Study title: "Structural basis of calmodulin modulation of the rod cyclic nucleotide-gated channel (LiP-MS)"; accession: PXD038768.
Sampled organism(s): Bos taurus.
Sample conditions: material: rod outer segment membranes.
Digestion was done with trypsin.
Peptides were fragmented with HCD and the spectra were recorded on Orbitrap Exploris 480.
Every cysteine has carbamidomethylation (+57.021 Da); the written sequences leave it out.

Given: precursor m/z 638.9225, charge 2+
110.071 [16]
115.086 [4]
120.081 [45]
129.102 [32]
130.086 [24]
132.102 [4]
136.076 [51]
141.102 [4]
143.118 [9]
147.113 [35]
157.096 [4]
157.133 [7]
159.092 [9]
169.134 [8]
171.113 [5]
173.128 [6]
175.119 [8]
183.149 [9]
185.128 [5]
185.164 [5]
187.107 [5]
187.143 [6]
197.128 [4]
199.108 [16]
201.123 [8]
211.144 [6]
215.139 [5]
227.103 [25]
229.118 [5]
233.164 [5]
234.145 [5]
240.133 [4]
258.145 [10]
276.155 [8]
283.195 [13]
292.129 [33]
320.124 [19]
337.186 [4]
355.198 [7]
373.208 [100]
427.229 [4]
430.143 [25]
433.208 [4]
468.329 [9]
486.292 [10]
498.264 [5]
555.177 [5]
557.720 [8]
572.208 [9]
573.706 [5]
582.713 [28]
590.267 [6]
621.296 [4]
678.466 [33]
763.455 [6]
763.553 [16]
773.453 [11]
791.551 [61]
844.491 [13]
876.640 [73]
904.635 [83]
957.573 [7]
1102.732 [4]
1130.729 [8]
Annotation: y1 +K = 147.113, y2 +E = 276.155, y3 +P = 373.208, y4 +L = 486.292, b4 = 468.329, b5^2 +P = 283.195, b6 +L = 678.466, b7 +L = 791.551, b8 +L = 904.635, b10 +PE = 1130.729, y1-18 = 129.102, y1-17 = 130.086, y2-18 = 258.145, y3-18 = 355.198, y10-18 = 1102.732, a7 = 763.553, a8 = 876.640
Candidate: RVLVPLLLPEK (prob. 99%)
Formula: C61H109N15O14; Calculated monoisotopic mass: 1275.8278 Da; Error: +2.0 ppm; Intensity explained: 52%; Cleavages seen: 7 of 10; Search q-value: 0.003; Protein: Mannose-P-dolichol utilization defect 1 protein (MPDU1, Q148D6); Protein positions: 11-21; Neutral mass: 1275.830 Da